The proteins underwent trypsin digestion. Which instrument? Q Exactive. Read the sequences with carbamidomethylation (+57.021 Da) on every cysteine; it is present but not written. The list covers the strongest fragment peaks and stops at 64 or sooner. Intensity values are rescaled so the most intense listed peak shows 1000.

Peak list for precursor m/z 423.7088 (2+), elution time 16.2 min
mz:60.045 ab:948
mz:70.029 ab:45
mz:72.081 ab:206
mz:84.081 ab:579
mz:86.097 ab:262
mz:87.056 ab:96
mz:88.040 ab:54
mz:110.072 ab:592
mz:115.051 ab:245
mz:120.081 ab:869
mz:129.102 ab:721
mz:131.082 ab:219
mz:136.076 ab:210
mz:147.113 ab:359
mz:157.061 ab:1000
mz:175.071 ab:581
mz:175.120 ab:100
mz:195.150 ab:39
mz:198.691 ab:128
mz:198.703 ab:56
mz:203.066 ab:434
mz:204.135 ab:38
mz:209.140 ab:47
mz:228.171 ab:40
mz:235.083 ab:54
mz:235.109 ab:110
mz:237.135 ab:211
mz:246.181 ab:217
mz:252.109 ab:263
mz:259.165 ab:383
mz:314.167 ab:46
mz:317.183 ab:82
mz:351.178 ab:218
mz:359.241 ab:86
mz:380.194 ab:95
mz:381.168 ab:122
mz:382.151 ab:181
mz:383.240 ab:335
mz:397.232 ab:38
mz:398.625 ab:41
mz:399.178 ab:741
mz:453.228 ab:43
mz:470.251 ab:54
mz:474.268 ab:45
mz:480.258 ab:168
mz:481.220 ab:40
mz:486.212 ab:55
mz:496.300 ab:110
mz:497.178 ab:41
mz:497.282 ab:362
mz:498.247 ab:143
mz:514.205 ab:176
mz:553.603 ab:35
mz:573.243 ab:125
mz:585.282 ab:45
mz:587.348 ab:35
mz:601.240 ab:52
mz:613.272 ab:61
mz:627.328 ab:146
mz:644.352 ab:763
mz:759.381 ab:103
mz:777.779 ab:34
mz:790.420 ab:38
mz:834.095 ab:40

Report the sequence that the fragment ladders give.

Since the precursor at m/z 423.7088 has charge 2+, its neutral mass is 845.403 Da.

y-ion ladder, read starting at the C-terminus, from H2O plus a proton (19.018):
y1 147.113: +128.095 = K
y2 246.181: +99.068 = V
y3 383.240: +137.059 = H
y4 497.282: +114.042 = N
y5 644.352: +147.070 = F
y6 759.381: +115.029 = D
From the end of the y ladder to the whole peptide (MH+): 87.03 = S

Here is the b series, read from the N-terminus and starting from a proton (1.007):
b2 203.066: +202.059 = a gap that could be A + M, or D + S
b(n) 601.240: +398.174 = an open gap
Step from the final b ion to the whole peptide (MH+ - H2O): 227.16 = a gap that could be K + V

The matched peptide is SDFNHVK, calculated mass 845.403 Da.

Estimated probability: 99%
Peak identities: 147.113 = y(1), 246.181 = y(2), 383.240 = y(3), 497.282 = y(4), 644.352 = y(5), 759.381 = y(6), 380.194 = y(6)++, 203.066 = b(2), 601.240 = b(5), 129.102 = y(1)-H2O, 228.171 = y(2)-H2O, 480.258 = y(4)-NH3, 627.328 = y(5)-NH3, 314.167 = y(5)-NH3++, 60.045 = a(1), 175.071 = a(2), 573.243 = a(5), 209.140 = internal HV-CO, 237.135 = internal HV, 252.109 = internal NH, 351.178 = internal NHV, 399.178 = internal FNH, 498.247 = internal FNHV, 514.205 = internal DFNH, 72.081 = Imm-V, 84.081 = Imm-K-NH3, 87.056 = Imm-N, 88.040 = Imm-D, 110.072 = Imm-H, 120.081 = Imm-F